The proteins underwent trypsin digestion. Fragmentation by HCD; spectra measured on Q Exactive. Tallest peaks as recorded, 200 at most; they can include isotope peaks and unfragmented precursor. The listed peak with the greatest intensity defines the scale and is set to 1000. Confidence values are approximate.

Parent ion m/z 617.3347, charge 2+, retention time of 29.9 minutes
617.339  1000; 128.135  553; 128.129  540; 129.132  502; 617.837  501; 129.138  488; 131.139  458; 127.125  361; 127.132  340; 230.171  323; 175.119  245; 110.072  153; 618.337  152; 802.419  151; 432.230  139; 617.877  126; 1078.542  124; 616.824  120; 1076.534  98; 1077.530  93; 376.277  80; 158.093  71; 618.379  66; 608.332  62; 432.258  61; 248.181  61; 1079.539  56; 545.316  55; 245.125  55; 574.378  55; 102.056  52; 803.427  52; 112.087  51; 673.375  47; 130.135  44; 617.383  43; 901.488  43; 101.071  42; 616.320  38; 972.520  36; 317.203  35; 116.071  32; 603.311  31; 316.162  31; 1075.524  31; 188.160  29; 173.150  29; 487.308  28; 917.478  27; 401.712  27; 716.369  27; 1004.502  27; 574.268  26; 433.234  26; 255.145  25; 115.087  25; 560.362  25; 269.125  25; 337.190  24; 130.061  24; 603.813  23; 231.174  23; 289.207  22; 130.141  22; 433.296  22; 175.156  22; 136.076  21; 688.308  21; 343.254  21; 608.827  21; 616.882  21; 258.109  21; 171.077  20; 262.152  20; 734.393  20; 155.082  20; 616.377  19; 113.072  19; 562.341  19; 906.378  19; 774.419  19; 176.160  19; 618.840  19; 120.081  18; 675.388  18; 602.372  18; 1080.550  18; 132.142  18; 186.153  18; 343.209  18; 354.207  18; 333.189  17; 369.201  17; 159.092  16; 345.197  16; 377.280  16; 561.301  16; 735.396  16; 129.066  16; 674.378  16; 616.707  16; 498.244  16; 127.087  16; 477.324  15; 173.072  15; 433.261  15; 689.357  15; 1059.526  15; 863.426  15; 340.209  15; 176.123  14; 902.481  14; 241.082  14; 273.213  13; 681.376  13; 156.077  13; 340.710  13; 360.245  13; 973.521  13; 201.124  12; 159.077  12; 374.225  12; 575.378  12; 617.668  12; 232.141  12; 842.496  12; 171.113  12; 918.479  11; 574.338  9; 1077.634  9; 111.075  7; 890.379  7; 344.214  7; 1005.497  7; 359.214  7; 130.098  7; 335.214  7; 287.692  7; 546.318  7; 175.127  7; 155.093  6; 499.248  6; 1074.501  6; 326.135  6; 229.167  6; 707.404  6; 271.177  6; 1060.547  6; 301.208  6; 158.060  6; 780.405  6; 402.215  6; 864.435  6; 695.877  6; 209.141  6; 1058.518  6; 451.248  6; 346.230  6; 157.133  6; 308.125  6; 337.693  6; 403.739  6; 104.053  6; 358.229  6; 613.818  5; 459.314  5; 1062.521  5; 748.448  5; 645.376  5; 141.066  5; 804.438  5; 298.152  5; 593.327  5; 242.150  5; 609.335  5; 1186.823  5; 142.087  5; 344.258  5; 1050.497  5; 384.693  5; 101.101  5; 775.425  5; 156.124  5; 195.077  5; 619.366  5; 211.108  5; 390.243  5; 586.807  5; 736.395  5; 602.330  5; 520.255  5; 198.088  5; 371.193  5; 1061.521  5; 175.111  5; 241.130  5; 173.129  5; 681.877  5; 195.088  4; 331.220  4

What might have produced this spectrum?
[+229.1629]-SDIQEVASR - 99%

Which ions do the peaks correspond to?
y1: 175.12
y2: 262.15
y3: 333.19
y4: 432.26
y5: 561.30
y6: 689.36
y8: 917.48
b1: 317.20
b2: 432.23
b3: 545.32
b4: 673.38
b5: 802.42
b6: 901.49
b7: 972.52
y1-NH3: 158.09
y2-NH3: 245.13
y3-NH3: 316.16
a1: 289.21
a4: 645.38
a5: 774.42
precursor-H2O^2+: 608.33
precursor^2+: 617.34
internal-IQE: 371.19
immonium Q: 101.07
immonium E: 102.06
immonium R-NH3: 112.09
tag ion: 230.17
tag reporter: 127.13
tag reporter: 127.13
tag reporter: 128.13
tag reporter: 128.14
tag reporter: 129.13
tag reporter: 129.14
tag reporter: 130.14
tag reporter: 130.14
tag reporter: 131.14
tag reporter isotope: 132.14
y1 isotope: 176.12
tag ion isotope: 231.17
b2 isotope: 433.23
y4 isotope: 433.26
b3 isotope: 546.32
precursor^2+ isotope: 617.84
precursor^2+ 2nd isotope: 618.34
precursor^2+ 3rd isotope: 618.84
b4 isotope: 674.38
a5 isotope: 775.43
b5 isotope: 803.43
y8 isotope: 918.48
b7 isotope: 973.52

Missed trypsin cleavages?
Zero.

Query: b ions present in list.
b1, b2, b3, b4, b5, b6 and b7.

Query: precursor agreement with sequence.
Theoretical m/z 617.3355; mass error -1.2 ppm.